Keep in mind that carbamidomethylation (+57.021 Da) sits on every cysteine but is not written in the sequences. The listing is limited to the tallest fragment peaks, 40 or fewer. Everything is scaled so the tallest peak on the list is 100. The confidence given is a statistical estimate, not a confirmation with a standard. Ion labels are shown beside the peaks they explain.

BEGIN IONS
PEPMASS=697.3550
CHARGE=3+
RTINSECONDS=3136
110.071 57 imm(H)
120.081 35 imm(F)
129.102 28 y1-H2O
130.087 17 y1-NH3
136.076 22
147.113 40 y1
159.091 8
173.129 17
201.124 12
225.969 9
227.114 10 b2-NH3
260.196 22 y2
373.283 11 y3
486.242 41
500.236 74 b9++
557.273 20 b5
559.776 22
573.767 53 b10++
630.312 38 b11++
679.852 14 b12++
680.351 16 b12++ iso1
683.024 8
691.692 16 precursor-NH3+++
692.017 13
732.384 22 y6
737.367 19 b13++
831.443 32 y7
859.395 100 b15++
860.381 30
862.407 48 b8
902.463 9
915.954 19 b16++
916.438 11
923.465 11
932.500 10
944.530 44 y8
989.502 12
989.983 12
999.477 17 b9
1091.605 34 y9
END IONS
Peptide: SRPTDFTGHFLVDEDILK (prob. 99%)
Theoretical neutral mass: 2089.0480 Da | Precursor mass error: -2.3 ppm | Cleavages seen: 10 of 17 | Precursor neutral mass: 2089.043 Da | Residues whose order the peaks leave open: S1-D5, F6-G8, E14-D15

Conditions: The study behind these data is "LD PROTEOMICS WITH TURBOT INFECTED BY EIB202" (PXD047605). The sample was prepared from Scophthalmus maximus. Sample details: material: liver lipid droplets; time: 48 hours post-injection; treatment: PBS injection (control). The enzyme used for digestion was trypsin. The mass spectrometer used was Q Exactive HF, with HCD as the fragmentation method.